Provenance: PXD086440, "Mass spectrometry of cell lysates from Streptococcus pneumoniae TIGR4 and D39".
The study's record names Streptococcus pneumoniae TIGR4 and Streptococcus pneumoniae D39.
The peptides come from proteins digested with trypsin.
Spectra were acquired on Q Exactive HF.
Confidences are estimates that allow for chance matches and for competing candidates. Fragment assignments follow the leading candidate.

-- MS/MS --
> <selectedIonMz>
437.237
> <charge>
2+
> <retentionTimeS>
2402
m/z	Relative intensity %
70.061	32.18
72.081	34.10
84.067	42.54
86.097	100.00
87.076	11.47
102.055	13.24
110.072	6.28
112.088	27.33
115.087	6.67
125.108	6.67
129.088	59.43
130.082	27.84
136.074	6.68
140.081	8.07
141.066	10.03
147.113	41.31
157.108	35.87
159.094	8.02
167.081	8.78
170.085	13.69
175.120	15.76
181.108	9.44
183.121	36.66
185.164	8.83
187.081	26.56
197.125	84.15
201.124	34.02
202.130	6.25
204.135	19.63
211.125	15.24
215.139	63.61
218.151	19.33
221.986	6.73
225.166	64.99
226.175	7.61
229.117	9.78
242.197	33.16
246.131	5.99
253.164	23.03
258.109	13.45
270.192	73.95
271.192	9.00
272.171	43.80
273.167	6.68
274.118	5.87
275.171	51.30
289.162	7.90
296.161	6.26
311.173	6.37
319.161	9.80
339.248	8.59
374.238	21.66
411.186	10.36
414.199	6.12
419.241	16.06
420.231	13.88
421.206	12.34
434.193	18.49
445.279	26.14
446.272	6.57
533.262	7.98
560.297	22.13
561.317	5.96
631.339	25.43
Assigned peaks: 72.081 (imm V); 86.097 (imm L/I); 102.055 (a1); 147.113 (y1); 201.124 (y2-NH3); 202.130 (y2-NH3 M+1); 215.139 (a2); 218.151 (y2); 258.109 (int ADA); 275.171 (y3); 296.161 (b3-H2O); 374.238 (y4); 411.186 (b4-H2O); 445.279 (y5); 560.297 (y6); 631.339 (y7)
Best match: EIADAVGAK
Match confidence: 0.99
Other contenders: none in contention
Calculated mass: 872.4603 Da; Matched intensity: 34%; Bonds covered: 7 of 8; Source protein: Serine hydroxymethyltransferase (glyA, Q04KR0); Residues: 189-197; Taxon: Streptococcus pneumoniae; Neutral mass: 872.459 Da; Stretches of unproven order: E1-I2